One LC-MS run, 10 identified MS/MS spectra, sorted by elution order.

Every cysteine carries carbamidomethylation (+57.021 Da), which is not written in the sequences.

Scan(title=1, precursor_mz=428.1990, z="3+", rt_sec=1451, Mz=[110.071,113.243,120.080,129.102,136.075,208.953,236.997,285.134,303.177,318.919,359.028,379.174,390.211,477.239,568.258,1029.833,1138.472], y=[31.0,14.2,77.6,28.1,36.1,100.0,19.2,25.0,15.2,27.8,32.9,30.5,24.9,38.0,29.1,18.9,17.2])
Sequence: FHDKDYSSQR
Reliability: 0.99
Assignments: 110.071 = H immonium, 120.080 = F immonium, 136.075 = Y immonium, 285.134 = b2, 303.177 = y2, 379.174 = y9^3, 390.211 = y3, 477.239 = y4, 568.258 = y9^2

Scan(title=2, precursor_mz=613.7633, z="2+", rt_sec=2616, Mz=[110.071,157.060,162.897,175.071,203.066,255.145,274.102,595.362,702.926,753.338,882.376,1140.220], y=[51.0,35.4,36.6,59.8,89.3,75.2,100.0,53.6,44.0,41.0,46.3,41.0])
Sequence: SDAAEYAQEDK
Reliability: 0.90
Assignments: 175.071 = a2, 203.066 = b2, 274.102 = b3, 753.338 = y6, 882.376 = y7

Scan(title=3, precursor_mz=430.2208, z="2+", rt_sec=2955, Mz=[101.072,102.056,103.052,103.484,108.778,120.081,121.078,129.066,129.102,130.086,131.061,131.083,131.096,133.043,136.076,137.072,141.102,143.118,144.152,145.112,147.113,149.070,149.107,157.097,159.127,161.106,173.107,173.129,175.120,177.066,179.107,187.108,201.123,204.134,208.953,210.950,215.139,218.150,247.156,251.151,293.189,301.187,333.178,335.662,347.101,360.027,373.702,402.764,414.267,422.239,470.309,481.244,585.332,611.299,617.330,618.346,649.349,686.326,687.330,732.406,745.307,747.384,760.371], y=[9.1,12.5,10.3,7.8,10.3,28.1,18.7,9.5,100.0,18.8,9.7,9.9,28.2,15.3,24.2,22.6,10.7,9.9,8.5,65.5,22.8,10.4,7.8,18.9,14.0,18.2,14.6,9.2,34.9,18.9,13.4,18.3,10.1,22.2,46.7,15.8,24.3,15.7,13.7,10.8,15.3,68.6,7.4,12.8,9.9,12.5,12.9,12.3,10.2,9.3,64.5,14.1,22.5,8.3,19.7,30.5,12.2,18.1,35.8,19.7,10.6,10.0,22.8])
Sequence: VGCEIPGK
Reliability: 0.99
Assignments: 102.056 = E immonium, 129.102 = a2, 130.086 = y1-17, 133.043 = C(cam) immonium, 147.113 = y1, 157.097 = b2, 187.108 = y2-17, 204.134 = y2, 301.187 = y3, 347.101 = internal-GCE, 414.267 = y4, 760.371 = y7

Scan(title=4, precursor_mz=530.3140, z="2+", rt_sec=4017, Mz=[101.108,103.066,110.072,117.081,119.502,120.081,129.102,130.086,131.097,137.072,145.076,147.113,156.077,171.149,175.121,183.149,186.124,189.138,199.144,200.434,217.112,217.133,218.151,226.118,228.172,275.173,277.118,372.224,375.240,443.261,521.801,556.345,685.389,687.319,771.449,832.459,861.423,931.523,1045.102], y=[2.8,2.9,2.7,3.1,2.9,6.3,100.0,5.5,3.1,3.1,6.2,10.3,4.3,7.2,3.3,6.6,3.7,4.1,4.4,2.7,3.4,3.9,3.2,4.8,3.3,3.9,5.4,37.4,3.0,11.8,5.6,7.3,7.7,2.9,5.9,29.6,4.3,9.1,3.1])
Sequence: KVFEIAPGAK
Reliability: 0.99
Assignments: 101.108 = a1, 120.081 = F immonium, 129.102 = y1-18, 130.086 = y1-17, 147.113 = y1, 218.151 = y2, 226.118 = internal-APG, 228.172 = b2, 275.173 = y3, 277.118 = internal-FE, 372.224 = y4, 375.240 = b3, 443.261 = y5, 521.801 = precursor-17^2, 556.345 = y6, 685.389 = y7, 832.459 = y8, 931.523 = y9

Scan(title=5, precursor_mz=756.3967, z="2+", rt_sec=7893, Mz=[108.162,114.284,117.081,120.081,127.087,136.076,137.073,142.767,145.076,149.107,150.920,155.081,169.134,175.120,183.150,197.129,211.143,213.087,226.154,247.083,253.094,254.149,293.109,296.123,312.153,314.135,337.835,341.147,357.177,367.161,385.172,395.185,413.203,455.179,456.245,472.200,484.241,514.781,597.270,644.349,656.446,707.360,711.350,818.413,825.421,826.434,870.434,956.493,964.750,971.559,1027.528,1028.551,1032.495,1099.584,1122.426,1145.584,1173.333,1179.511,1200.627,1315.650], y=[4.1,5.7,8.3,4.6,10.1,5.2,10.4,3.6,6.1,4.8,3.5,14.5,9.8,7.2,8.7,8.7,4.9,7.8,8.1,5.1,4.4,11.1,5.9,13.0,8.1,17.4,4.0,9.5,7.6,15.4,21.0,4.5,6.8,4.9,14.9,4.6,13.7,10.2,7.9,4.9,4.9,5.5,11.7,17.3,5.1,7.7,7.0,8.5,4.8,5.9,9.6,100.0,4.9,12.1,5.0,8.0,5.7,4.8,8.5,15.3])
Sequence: VPDTAPISSSPWVR
Reliability: 0.99
Assignments: 169.134 = a2, 175.120 = y1, 197.129 = b2, 296.123 = internal-PDT-18, 312.153 = b3, 314.135 = internal-PDT, 385.172 = internal-PDTA, 395.185 = b4-18, 413.203 = b4, 456.245 = a5, 484.241 = b5, 514.781 = y9^2, 644.349 = y5, 818.413 = y7, 1028.551 = y9, 1099.584 = y10, 1200.627 = y11, 1315.650 = y12

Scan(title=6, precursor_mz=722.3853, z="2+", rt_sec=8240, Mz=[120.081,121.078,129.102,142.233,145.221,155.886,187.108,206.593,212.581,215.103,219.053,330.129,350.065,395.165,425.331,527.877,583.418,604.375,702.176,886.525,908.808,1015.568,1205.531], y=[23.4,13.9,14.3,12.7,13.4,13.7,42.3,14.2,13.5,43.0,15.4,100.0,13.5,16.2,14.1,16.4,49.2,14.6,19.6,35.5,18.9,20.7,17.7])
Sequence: VDDVESTDPLLLK
Reliability: 0.90
Assignments: 129.102 = y1-18, 187.108 = a2, 215.103 = b2, 330.129 = b3, 583.418 = y5, 886.525 = y8, 1015.568 = y9

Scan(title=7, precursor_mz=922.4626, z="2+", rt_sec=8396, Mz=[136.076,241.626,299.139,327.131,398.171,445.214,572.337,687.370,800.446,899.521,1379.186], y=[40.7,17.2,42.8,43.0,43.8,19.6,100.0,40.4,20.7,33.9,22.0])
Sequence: YYAAESM(+15.99)LVLDPVTQK
Reliability: 0.90
Assignments: 136.076 = Y immonium, 299.139 = a2, 327.131 = b2, 398.171 = b3, 572.337 = y5, 687.370 = y6, 800.446 = y7, 899.521 = y8

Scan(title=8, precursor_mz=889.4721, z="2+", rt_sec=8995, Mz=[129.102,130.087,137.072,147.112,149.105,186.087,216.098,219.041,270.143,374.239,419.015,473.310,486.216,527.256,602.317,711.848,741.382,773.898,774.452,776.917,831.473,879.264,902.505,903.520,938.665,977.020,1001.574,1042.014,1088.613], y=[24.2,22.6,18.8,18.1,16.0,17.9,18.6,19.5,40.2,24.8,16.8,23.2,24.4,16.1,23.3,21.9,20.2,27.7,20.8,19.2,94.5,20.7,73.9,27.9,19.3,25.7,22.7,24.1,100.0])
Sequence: SSLTDSVSVAGPGFVNIK
Reliability: 0.90
Assignments: 129.102 = y1-18, 130.087 = y1-17, 147.112 = y1, 270.143 = b3-18, 374.239 = y3, 473.310 = y4, 486.216 = b5-18, 774.452 = y7, 831.473 = y8, 902.505 = y9, 1001.574 = y10, 1088.613 = y11

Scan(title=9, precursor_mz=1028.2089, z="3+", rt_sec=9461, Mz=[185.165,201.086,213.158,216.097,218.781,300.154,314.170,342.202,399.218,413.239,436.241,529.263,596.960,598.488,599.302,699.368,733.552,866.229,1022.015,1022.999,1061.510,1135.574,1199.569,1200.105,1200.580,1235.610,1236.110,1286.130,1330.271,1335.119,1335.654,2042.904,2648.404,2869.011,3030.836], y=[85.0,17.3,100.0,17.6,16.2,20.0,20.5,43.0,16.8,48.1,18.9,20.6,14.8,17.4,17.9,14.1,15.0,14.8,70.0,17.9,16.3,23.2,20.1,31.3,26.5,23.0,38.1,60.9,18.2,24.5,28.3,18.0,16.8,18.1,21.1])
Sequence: VLEAVTAENLPVLATDEKYNEAIYSTTK
Reliability: 0.90
Assignments: 185.165 = a2, 201.086 = internal-EA, 213.158 = b2, 300.154 = y5^2, 314.170 = internal-LEA, 342.202 = b3, 413.239 = b4, 436.241 = y4, 599.302 = y5, 1022.015 = y18^2, 1135.574 = y20^2, 1200.105 = y21^2, 1235.610 = y22^2, 1236.110 = y22^2 M+1, 1286.130 = y23^2, 1335.654 = y24^2

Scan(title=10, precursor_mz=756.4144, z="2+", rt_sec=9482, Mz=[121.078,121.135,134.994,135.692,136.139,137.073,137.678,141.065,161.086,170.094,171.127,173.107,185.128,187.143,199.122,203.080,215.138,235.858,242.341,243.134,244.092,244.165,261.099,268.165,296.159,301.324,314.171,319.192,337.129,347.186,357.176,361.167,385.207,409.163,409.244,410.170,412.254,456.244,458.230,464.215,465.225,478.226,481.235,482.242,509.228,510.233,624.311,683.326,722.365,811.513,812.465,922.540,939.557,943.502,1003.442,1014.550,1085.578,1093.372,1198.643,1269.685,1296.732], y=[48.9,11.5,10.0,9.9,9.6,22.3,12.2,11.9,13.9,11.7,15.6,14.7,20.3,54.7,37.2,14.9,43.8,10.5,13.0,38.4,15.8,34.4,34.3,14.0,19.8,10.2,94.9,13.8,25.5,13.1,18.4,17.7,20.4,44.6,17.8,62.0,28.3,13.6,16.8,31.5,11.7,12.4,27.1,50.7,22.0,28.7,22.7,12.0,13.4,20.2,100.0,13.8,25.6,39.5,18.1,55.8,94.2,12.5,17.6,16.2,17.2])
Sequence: ELAIAAMGPIQELR
Reliability: 0.90
Assignments: 215.138 = a2, 243.134 = b2, 268.165 = internal-GPI, 296.159 = b3-18, 314.171 = b3, 409.244 = b4-18, 812.465 = y7, 943.502 = y8, 1014.550 = y9, 1085.578 = y10, 1198.643 = y11, 1269.685 = y12

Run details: Species of origin: Physcomitrium patens. Sample conditions: material: protonema; treatment: low light; mixed genotypes: wild type background (plastid roGFP2 sensor line) and gr1 knockout. Protein digestion was performed with trypsin. Note that the data were acquired on Q Exactive with HCD fragmentation.